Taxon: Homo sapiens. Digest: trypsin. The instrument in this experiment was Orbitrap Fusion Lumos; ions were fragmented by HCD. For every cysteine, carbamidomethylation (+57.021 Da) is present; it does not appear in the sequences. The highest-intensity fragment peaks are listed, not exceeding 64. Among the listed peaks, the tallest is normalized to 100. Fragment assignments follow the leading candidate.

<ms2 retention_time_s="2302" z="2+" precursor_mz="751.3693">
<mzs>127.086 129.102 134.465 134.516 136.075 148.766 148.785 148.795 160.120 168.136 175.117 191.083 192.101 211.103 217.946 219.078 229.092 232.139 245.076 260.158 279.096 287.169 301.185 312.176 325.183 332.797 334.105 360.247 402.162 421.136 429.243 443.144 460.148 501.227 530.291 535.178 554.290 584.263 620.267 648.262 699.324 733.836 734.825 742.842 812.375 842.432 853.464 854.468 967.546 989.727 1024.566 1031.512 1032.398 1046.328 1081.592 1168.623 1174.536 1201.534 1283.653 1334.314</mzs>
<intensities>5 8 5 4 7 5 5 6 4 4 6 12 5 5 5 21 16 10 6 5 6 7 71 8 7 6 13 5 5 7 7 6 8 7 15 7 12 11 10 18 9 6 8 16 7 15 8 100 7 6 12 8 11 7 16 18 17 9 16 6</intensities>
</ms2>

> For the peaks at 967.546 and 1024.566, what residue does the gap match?
A gap of 57.020 fits glycine (G), residue mass 57.021.

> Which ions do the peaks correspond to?
301.185 = y3 +PGK; 429.243 = y4 +Q; 530.291 = y5 +T; 854.468 = y8 +PQV; 967.546 = y9 +L; 1024.566 = y10 +G; 1081.592 = y11 +G; 1168.623 = y12 +S; 1283.653 = y13 +D; 219.078 = b2 +M[+15.9949]A; 334.105 = b3 +D; 421.136 = b4 +S; 535.178 = b6 +GG; 648.262 = b7 +L; 1201.534 = b12; 129.102 = y1-18; 460.148 = b5-18; 584.263 = b7-64; 191.083 = a2; 620.267 = a7; 325.183 = internal-PQV; 554.290 = internal-PQVTQ

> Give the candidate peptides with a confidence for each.
1. M[+15.9949]ADSGGLPQVTQPGK (99%)